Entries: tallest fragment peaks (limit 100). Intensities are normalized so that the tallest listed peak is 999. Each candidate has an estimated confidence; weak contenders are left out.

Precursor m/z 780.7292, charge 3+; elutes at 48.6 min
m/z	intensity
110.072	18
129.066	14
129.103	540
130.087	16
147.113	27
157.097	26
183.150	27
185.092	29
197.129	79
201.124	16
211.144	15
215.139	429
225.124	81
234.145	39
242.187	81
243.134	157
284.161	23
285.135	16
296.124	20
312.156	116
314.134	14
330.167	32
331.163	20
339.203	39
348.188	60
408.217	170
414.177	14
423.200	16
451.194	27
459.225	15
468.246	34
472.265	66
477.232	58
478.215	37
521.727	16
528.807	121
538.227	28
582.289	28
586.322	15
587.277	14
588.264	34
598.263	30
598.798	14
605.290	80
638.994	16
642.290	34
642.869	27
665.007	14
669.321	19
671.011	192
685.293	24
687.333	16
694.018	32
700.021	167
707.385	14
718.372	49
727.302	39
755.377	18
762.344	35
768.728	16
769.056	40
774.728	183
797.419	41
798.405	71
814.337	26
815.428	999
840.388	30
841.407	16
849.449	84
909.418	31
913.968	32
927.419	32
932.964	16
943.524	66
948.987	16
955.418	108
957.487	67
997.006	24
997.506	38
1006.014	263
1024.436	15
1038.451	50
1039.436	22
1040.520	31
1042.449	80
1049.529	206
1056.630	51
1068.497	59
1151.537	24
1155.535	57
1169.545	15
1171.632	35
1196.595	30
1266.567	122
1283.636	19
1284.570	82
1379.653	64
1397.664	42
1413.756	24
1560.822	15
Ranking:
1. ELSPSEHFELDLKPLQENSK (prob. 99%)
Mods: none; Molecular formula: C103H162N26O36; Precursor mass error: +0.5 ppm; Share of listed intensity explained: 85%; Backbone bonds with an ion: 18 of 19; Source protein: Protocadherin alpha-C2 (PCDHAC2, Q9Y5I4); Protein positions: 186-205; Measured neutral mass: 2339.166 Da; Residues the ladder does not order: E1-L2
Fragment ions:
ion	m/z
immonium H	110.07
y1-H2O	129.10
y1-NH3	130.09
y1	147.11
internal SP-CO	157.10
internal PL-CO	183.15
internal SP	185.09
internal LS	201.12
internal PL	211.14
a2	215.14
b2-H2O	225.12
y2	234.15
internal LK	242.19
b2	243.13
internal HF	285.14
internal PSE-H2O	296.12
b3-H2O	312.16
internal PSE	314.13
b3	330.17
y3-NH3	331.16
internal PLQ	339.20
y3	348.19
y7²⁺	408.22
internal EHF	414.18
internal PSEH	451.19
y4-H2O	459.23
internal PLQE	468.25
y8²⁺	472.27
y4	477.23
y9²⁺	528.81
internal PLQEN	582.29
y10²⁺	586.32
y5-H2O	587.28
y5-NH3	588.26
internal PSEHF	598.26
y5	605.29
y11²⁺	642.87
internal PLQENS	669.32
y17³⁺	671.01
y18³⁺	700.02
y12²⁺	707.39
y6	718.37
internal PSEHFE	727.30
b7-H2O	762.34
prec-H2O³⁺	774.73
y7-H2O	797.42
y7-NH3	798.41
y7	815.43
y14²⁺	849.45
b8-H2O	909.42
y15²⁺	913.97
b8	927.42
y8	943.52
y16²⁺	957.49
b17²⁺	997.01
y17-NH3²⁺	997.51
y17²⁺	1006.01
b9-H2O	1038.45
y18-H2O²⁺	1040.52
y18²⁺	1049.53
b10-H2O	1151.54
b10	1169.55
y10	1171.63
b11-H2O	1266.57
b11	1284.57
b12-H2O	1379.65
b12	1397.66
y12	1413.76
y13	1560.82

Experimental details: Sample species: Homo sapiens. Fragmentation: HCD.